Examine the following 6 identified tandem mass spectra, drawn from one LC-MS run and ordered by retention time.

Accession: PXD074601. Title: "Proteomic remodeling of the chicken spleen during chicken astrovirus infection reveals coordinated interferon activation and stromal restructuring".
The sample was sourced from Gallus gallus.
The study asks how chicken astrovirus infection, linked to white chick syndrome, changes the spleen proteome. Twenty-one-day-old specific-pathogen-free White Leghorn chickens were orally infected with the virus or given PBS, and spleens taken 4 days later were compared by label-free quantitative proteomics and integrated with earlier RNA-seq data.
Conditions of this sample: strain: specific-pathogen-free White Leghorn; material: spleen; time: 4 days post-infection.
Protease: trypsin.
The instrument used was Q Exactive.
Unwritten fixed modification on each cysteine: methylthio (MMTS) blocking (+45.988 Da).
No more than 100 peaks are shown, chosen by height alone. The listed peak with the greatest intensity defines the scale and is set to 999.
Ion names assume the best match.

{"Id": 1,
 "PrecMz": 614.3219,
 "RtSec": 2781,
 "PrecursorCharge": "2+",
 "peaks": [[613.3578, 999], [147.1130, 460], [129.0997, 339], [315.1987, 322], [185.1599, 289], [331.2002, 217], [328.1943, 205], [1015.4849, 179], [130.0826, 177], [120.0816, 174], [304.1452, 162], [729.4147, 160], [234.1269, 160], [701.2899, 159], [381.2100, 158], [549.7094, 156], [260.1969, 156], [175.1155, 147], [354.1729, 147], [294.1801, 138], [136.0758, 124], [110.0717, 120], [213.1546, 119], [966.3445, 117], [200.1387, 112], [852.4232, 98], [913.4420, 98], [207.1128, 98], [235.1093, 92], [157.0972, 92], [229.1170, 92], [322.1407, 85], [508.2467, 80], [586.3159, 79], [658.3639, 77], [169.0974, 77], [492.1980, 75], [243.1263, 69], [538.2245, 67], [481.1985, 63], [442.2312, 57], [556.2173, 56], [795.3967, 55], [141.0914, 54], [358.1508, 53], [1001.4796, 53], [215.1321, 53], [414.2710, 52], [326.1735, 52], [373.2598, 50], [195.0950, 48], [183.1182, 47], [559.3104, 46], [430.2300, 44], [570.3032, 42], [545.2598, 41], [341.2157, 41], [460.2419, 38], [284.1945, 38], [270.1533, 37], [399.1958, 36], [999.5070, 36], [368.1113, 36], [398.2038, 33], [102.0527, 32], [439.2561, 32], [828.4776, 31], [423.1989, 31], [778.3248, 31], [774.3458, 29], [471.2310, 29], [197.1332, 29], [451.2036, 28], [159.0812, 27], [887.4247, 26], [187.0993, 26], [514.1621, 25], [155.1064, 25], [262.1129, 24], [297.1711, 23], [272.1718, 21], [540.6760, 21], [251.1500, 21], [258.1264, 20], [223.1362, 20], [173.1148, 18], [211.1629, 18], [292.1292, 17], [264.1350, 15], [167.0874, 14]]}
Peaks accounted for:
147.1130	y1
430.2300	y4
545.2598	y5
795.3967	y7
398.2038	y7(2+)
852.4232	y8
1015.4849	y9
508.2467	y9(2+)
570.3032	b5
913.4420	b8
200.1387	y2-H2O
358.1508	int. YGH
423.1989	int. GHLD
110.0717	imm H
136.0758	imm Y
Top candidate: IVYGHLDDPAK
Confidence: near certain, 99%

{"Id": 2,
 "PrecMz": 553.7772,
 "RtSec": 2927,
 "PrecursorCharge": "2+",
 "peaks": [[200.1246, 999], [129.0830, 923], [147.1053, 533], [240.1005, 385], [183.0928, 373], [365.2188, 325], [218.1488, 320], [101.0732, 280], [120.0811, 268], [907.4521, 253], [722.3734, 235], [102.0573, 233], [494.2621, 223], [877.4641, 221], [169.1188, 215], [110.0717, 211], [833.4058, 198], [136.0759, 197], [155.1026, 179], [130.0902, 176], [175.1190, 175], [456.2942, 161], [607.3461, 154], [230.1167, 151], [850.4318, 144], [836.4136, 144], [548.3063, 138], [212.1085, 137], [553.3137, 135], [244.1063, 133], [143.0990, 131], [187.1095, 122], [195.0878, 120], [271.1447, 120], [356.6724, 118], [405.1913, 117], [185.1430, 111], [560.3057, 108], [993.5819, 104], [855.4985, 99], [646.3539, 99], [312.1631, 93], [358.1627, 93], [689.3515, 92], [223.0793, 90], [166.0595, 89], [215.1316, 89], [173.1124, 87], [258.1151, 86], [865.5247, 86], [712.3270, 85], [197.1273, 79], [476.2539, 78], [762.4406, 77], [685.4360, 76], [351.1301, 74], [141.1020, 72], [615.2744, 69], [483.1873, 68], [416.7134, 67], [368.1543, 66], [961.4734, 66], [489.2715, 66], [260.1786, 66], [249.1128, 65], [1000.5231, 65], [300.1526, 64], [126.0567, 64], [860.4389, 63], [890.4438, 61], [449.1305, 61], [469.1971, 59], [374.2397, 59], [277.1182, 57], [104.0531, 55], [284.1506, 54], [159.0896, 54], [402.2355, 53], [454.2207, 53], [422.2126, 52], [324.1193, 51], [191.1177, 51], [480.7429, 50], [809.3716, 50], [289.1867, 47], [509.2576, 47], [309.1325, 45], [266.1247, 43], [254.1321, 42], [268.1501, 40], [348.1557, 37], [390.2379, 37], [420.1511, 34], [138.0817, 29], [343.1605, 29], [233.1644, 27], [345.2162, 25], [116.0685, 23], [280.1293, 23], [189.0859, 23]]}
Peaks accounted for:
374.2397	y3
489.2715	y4
560.3057	y5
689.3515	y6
836.4136	y7
907.4521	y8
454.2207	y8(2+)
271.1447	b3
890.4438	y8-NH3
509.2576	y9-H2O(2+)
120.0811	imm F
Top candidate: AQAFEADNLK
Confidence: very likely, 90%

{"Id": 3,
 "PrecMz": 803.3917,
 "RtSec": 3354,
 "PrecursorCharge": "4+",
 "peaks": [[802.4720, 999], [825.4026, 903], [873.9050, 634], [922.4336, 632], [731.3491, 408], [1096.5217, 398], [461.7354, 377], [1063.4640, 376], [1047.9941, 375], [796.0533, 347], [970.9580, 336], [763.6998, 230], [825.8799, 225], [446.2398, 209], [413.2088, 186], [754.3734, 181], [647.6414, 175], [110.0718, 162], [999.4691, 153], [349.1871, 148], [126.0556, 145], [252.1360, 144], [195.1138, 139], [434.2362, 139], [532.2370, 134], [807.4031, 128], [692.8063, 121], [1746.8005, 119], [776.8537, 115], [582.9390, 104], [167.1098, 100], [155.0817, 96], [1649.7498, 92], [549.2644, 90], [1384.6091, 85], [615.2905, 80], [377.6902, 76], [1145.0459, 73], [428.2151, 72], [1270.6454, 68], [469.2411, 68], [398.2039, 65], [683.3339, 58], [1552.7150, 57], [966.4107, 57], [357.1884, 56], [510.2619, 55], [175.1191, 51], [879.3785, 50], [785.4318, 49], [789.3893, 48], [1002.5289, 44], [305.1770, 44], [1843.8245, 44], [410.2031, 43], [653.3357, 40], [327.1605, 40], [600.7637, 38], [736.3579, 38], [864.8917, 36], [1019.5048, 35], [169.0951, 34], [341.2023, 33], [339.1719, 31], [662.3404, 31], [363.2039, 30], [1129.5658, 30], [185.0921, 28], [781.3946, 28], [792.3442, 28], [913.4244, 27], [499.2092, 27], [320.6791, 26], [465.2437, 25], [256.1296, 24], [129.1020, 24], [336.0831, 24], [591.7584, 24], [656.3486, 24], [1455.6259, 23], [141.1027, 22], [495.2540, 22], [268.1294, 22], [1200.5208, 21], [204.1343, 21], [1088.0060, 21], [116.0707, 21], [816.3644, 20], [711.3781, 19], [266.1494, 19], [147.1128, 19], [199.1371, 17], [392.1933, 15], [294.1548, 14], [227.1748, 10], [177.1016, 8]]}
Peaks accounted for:
175.1191	y1
434.2362	y4
549.2644	y5
792.3442	y8
879.3785	y9
966.4107	y10
1063.4640	y11
532.2370	y11(2+)
1200.5208	y12
600.7637	y12(2+)
1384.6091	y14
692.8063	y14(2+)
776.8537	y16(2+)
1649.7498	y17
1746.8005	y18
873.9050	y18(2+)
582.9390	y18(3+)
922.4336	y19(2+)
615.2905	y19(3+)
970.9580	y20(2+)
647.6414	y20(3+)
999.4691	y21(2+)
1047.9941	y22(2+)
1096.5217	y23(2+)
731.3491	y23(3+)
1145.0459	y24(2+)
763.6998	y24(3+)
796.0533	y25(3+)
169.0951	b2
256.1296	b3
428.2151	b5
683.3339	b8
754.3734	b9
825.4026	b10
1019.5048	b12
1270.6454	b15
591.7584	y12-H2O(2+)
816.3644	y17-H2O(2+)
864.8917	y18-H2O(2+)
913.4244	y19-H2O(2+)
1088.0060	y23-NH3(2+)
410.2031	b5-H2O
736.3579	b9-H2O
807.4031	b10-H2O
141.1027	a2
155.0817	int. PG
185.0921	int. PS
195.1138	int. PP
252.1360	int. PPG
266.1494	int. APP
349.1871	int. PPPG
363.2039	int. APPP
398.2039	int. PTGAA
446.2398	int. PPPPG
495.2540	int. PTGAAP
110.0718	imm H
Top candidate: APSTAPTGAAPPPPGPPPPPAPSHPSSGADDSATR
Confidence: very likely, 90%
Alternative assignments: PASTAPTGAAPPPPGPPPPPAPSHPSSGADDSATR (long shot, 10%)
Two adjacent residues could be the other way round.

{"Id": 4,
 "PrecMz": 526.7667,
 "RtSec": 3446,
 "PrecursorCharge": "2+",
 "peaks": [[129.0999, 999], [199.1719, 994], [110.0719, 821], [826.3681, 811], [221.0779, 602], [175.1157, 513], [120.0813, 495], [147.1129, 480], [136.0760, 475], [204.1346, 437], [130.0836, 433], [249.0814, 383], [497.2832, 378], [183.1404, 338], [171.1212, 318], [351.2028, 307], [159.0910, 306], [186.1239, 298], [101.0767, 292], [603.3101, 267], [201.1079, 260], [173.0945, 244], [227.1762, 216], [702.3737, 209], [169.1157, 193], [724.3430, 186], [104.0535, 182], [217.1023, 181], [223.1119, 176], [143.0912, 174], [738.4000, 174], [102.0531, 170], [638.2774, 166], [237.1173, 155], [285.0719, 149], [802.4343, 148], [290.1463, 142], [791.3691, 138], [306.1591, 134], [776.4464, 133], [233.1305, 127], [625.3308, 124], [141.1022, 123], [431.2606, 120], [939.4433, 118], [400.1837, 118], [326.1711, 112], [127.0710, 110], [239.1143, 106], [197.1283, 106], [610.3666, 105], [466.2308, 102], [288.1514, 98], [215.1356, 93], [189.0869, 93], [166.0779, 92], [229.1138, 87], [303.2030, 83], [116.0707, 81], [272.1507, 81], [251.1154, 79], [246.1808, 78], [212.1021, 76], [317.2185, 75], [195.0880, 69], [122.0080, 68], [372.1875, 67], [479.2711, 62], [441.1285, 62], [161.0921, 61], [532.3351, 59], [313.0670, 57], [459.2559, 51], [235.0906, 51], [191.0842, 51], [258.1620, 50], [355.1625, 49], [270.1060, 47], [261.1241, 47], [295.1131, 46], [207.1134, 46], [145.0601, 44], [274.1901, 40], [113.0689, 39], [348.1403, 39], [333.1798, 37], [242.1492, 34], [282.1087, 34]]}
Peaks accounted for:
147.1129	y1
204.1346	y2
351.2028	y3
466.2308	y4
638.2774	y6
939.4433	y9
227.1762	b2
186.1239	y2-H2O
120.0813	imm F
Top candidate: LLSTGDDFGK
Confidence: near certain, 99%

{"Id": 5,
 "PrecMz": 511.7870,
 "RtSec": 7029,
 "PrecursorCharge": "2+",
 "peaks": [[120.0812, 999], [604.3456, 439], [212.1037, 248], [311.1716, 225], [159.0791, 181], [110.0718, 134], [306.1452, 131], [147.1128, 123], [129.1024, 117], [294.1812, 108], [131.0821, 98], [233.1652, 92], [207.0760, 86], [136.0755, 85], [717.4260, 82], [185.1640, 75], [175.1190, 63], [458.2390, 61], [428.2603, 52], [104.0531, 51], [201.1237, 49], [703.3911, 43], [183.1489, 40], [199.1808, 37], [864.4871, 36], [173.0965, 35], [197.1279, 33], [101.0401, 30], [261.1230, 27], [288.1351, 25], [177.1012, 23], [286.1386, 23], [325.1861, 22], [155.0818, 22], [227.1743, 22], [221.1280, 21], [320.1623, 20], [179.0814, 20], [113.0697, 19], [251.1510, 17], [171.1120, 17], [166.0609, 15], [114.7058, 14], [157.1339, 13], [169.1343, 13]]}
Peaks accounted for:
147.1128	y1
294.1812	y2
604.3456	y5
717.4260	y6
159.0791	b2
306.1452	b3
129.1024	y1-H2O
288.1351	b3-H2O
131.0821	a2
212.1037	int. PN
311.1716	int. PNV
325.1861	int. LPN
458.2390	int. PNVF
120.0812	imm F
Top candidate: TGFLPNVFK
Confidence: near certain, 99%

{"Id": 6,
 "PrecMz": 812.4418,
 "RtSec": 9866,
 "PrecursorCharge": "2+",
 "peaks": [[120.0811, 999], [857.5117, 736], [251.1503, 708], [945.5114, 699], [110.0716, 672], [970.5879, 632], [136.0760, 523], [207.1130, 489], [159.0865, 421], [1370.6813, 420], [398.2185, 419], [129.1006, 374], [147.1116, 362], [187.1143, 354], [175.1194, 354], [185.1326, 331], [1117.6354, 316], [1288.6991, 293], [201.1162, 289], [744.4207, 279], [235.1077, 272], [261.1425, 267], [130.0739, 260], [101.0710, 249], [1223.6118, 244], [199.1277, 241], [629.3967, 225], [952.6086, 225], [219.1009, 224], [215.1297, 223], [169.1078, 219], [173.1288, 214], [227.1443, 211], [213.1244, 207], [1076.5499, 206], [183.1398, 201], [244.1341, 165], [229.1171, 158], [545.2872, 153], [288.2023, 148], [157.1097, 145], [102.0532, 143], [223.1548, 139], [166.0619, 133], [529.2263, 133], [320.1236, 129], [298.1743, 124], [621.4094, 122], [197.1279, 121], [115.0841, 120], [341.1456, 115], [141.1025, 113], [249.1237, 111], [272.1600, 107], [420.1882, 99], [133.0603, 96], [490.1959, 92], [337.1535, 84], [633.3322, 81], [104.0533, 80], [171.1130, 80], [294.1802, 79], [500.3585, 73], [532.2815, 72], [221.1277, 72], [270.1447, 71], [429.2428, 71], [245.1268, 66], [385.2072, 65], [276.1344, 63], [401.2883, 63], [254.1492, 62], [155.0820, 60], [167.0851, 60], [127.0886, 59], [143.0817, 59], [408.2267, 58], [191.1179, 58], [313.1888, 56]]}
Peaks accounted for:
175.1194	y1
288.2023	y2
401.2883	y3
500.3585	y4
629.3967	y5
744.4207	y6
857.5117	y7
970.5879	y8
235.1077	b2
1223.6118	b11
157.1097	y1-H2O
490.1959	b5-NH3
207.1130	a2
420.1882	int. FTGN
120.0811	imm F
Top candidate: SFTGNFIIDEVLLR
Confidence: near certain, 99%